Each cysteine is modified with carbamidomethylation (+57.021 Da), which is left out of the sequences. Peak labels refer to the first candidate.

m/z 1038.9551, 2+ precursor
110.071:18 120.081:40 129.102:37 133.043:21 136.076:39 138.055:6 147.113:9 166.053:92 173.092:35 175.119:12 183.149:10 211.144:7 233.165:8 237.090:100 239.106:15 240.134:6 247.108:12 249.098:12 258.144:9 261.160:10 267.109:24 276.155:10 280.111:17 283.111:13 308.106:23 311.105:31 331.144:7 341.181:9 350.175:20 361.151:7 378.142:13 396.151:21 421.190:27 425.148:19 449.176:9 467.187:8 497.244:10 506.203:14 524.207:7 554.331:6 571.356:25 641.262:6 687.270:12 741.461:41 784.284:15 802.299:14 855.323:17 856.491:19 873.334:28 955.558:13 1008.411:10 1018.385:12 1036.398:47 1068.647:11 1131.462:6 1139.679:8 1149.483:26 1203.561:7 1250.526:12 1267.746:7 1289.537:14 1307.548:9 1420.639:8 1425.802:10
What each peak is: {"166.053": "y(1) +M[Oxidation]", "237.090": "y(2) +A", "350.175": "y(3) +L", "497.244": "y(4) +F", "267.109": "b(2) +EH", "396.151": "b(3) +E", "467.187": "b(4) +A", "524.207": "b(5) +G", "687.270": "b(6) +Y", "802.299": "b(7) +D", "873.334": "b(8) +A", "1036.398": "b(9) +Y", "1149.483": "b(10) +I", "1250.526": "b(11) +T", "1307.548": "b(12) +G", "1420.639": "b(13) +L", "173.092": "y(2)-CH4SO", "249.098": "b(2)-H2O", "378.142": "b(3)-H2O", "449.176": "b(4)-H2O", "506.203": "b(5)-H2O", "784.284": "b(7)-H2O", "855.323": "b(8)-H2O", "1018.385": "b(9)-H2O", "1131.462": "b(10)-H2O", "1289.537": "b(12)-H2O", "1008.411": "a(9)", "233.165": "FL-CO internal", "261.160": "FL internal", "280.111": "CF-CO internal", "308.106": "CF internal", "331.144": "GLC internal", "421.190": "LCF internal", "110.071": "Imm-H", "120.081": "Imm-F", "133.043": "Imm-C(cam)", "136.076": "Imm-Y"}
Interpretation: EHEAGYDAYITGLCFLAM[Oxidation]
Match confidence: secure
PTMs: oxidation on M18 | Mass error: -0.6 ppm | Matched intensity: 69% | Observed mass: 2075.896 Da | Specificity: one end was not made by the enzyme | Order not fixed by the main ion series: E1-H2

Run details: The study covers Spodoptera frugiperda and Trichoplusia ni. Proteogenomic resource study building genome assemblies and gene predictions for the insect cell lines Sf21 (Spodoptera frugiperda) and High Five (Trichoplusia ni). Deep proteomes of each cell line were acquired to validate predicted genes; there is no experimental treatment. The sample: strain: Sf21; material: cells; extract: tryptic peptides, high pH reversed-phase prefractionated; method: MaxQuant Andromeda peak list, HCD FTMS. Protein digestion was performed with trypsin. The software merged each recognised isotope cluster into one peak at charge 1.